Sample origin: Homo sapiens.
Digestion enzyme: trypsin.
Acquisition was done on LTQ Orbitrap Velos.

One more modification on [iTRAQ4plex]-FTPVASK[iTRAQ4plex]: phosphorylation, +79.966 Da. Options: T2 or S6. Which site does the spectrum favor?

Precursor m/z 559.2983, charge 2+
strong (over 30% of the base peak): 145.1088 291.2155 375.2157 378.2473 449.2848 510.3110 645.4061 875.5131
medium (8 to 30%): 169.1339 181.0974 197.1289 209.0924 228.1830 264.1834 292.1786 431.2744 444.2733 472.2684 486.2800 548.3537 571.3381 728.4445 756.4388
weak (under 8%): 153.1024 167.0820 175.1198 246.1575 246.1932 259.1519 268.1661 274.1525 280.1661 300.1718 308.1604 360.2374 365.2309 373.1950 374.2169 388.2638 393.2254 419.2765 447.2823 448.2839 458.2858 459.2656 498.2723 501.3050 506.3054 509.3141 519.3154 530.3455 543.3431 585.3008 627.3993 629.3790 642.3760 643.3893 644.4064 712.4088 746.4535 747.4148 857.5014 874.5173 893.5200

When tested against y(2) at 378.2473, y(3) at 449.2848 and y(5) at 645.4061, the placement at T2 holds and the placement at S6 does not. It sits on T2: [iTRAQ4plex]-FT[Phospho]PVASK[iTRAQ4plex].

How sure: almost certain
Fragment ions: 145.1088 (tag ion) | 169.1339 (int PV-CO) | 197.1289 (int PV) | 264.1834 (a(1)) | 268.1661 (int PVA) | 291.2155 (y(1)) | 292.1786 (b(1)) | 360.2374 (y(2)-H2O) | 375.2157 (b(2)-H3PO4) | 378.2473 (y(2)) | 431.2744 (y(3)-H2O) | 449.2848 (y(3)) | 472.2684 (b(3)-H3PO4) | 510.3110 (parent-H3PO4^2) | 530.3455 (y(4)-H2O) | 548.3537 (y(4)) | 571.3381 (b(4)-H3PO4) | 627.3993 (y(5)-H2O) | 642.3760 (b(5)-H3PO4) | 645.4061 (y(5)) | 728.4445 (y(6)-H3PO4)